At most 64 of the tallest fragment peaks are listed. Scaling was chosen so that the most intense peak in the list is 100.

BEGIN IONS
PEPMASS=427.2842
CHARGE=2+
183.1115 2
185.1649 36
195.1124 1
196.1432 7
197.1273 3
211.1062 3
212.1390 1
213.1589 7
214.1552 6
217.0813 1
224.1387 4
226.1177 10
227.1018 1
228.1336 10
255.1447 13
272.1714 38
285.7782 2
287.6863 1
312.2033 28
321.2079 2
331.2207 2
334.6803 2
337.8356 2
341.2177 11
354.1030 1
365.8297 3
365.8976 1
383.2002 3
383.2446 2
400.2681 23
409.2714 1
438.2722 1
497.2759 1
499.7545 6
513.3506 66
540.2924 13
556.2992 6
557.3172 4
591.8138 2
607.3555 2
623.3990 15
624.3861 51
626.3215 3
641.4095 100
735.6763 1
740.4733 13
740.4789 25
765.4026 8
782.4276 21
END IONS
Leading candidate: IVQLKPR
Probability correct: 0.99
Precursor error: -0.8 ppm | Bond coverage: 5 of 6 | Observed mass: 852.554 Da
Ion assignments:
185.1649 → a2
213.1589 → b2
228.1336 → VQ internal
255.1447 → y2-NH3
272.1714 → y2
321.2079 → y5²⁺
331.2207 → b6-H2O²⁺
341.2177 → b3
400.2681 → y3
513.3506 → y4
624.3861 → y5-NH3
641.4095 → y5
740.4789 → y6

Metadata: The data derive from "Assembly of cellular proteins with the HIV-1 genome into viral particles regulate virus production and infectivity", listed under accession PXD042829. Species of origin: Homo sapiens. Conditions of this sample: strain: SupT1; material: Flag immunoprecipitate from cell lysate. The digest was prepared with trypsin. For these measurements the instrument was Q Exactive. Fragments with a clear isotope pattern were recalculated as singly charged ions.